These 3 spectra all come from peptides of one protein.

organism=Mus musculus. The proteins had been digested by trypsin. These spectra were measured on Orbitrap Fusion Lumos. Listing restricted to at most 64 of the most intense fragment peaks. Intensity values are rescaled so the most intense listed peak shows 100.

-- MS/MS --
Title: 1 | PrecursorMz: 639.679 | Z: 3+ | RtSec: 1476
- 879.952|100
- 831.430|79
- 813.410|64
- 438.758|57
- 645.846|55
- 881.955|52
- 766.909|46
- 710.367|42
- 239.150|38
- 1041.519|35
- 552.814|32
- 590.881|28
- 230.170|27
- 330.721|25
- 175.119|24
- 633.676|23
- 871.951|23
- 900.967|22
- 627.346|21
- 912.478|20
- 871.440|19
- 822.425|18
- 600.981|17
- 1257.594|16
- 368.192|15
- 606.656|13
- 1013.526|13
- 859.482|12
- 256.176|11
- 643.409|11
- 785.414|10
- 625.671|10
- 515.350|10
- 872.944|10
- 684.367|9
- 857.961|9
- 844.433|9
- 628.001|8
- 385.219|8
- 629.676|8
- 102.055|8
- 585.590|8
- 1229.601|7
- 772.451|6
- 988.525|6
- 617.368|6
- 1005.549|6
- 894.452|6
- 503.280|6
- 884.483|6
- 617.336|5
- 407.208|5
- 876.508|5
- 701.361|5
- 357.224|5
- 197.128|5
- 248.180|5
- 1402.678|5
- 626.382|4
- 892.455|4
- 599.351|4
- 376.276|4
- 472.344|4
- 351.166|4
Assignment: VRELEGEVESEQK[TMT6plex]R
Match confidence: 99%
Peak assignments:
831.430,y12^2+
813.410,b7
438.758,y5^2+
645.846,y9^2+
766.909,y11^2+
710.367,y10^2+
239.150,b2-NH3
1041.519,b9
552.814,y7^2+
230.170,intact tag
330.721,y3^2+
175.119,y1
633.676,precursor-H2O^3+
871.951,b13^2+
900.967,y13-NH3^2+
627.346,b5
912.478,b8
822.425,y12-H2O^2+
1257.594,b11
368.192,b3-NH3
606.656,y13^3+
1013.526,a9
859.482,y5-NH3
256.176,b2
643.409,y3-NH3
785.414,a7
515.350,y2-NH3
684.367,b6
385.219,b3
102.055,immonium E
1229.601,a11
772.451,y4-NH3
988.525,y6-NH3
1005.549,y6
503.280,y6^2+
884.483,a8
617.336,y8^2+
407.208,b7^2+
876.508,y5
701.361,y10-H2O^2+
357.224,a3
599.351,a5

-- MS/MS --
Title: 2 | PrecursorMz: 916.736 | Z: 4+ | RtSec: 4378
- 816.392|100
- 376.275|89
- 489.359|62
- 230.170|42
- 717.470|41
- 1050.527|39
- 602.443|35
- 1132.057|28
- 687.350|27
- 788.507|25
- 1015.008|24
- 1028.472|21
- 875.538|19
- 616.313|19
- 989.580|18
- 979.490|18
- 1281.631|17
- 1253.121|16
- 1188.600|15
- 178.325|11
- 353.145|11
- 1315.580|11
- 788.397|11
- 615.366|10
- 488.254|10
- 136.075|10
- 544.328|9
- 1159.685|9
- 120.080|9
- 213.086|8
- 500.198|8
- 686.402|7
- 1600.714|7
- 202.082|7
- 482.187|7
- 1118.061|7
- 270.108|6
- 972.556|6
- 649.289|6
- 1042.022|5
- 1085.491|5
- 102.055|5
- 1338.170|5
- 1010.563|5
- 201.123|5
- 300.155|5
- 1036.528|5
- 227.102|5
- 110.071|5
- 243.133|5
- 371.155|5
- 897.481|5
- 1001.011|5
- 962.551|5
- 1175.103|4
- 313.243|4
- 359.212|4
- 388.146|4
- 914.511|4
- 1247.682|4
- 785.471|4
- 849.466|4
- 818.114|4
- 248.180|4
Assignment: [TMT6plex]-EEQAEPDGTEVADK[TMT6plex]AAYLQ[Deamidated]GLNSADLLK[TMT6plex]
Match confidence: 95%
Peak assignments:
816.392,b5
376.275,y1
489.359,y2
230.170,intact tag
717.470,y4
1050.527,b16^2+
602.443,y3
1132.057,b17^2+
687.350,b4
788.507,y5
1015.008,b15^2+
1028.472,b7
875.538,y6
616.313,b3
989.580,y7
979.490,b14^2+
1281.631,b20^2+
1253.121,b19^2+
1188.600,b18^2+
1315.580,b10
788.397,a5
615.366,int(ADK[TMT6plex]A)
488.254,b2
136.075,immonium Y
544.328,int(ADK[TMT6plex])
1159.685,y9
213.086,int(PD)
500.198,int(PDGTE)
1600.714,b13
202.082,int(NS)
270.108,int(PDG)
972.556,y7-NH3
1042.022,b16-NH3^2+
1085.491,b8
102.055,immonium E
1338.170,b21^2+
300.155,int(EVA)
227.102,int(EP)
243.133,int(LQ[Deamidated])
371.155,int(PDGT)
359.212,b1
388.146,int(NSAD)

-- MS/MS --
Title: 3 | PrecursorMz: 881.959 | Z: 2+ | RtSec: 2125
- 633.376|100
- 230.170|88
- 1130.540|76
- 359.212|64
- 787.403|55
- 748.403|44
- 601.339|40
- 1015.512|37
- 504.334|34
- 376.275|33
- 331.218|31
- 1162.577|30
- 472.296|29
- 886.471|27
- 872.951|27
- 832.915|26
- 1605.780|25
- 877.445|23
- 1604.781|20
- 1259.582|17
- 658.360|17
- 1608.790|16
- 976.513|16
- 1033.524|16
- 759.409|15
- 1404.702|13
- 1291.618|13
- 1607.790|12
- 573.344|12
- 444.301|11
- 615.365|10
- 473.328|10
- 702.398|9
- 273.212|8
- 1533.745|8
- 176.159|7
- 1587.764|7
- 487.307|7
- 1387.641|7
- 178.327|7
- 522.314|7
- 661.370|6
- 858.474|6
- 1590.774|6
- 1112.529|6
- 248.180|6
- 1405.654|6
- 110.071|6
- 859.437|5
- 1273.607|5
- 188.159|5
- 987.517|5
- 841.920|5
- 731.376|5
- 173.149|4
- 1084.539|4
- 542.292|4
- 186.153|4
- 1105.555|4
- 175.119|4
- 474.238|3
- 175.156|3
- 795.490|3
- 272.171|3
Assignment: [TMT6plex]-ELEGEVES[Formyl]EQK[TMT6plex]
Match confidence: 90%
Peak assignments:
633.376,y3
230.170,intact tag
1130.540,b8
359.212,b1
787.403,b5
748.403,y4
601.339,b3
1015.512,b7
504.334,y2
376.275,y1
331.218,a1
1162.577,y8
472.296,b2
886.471,b6
872.951,precursor-H2O^2+
877.445,y5
1259.582,b9
658.360,b4
976.513,y6
759.409,a5
1404.702,y10
1291.618,y9
573.344,a3
444.301,a2
615.365,y3-H2O
487.307,y2-NH3
1387.641,b10
858.474,a6
1112.529,b8-H2O
859.437,y5-H2O
1273.607,y9-H2O
987.517,a7
731.376,y4-NH3
1105.555,y7

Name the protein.
Myosin-2 (Myh2, G3UW82).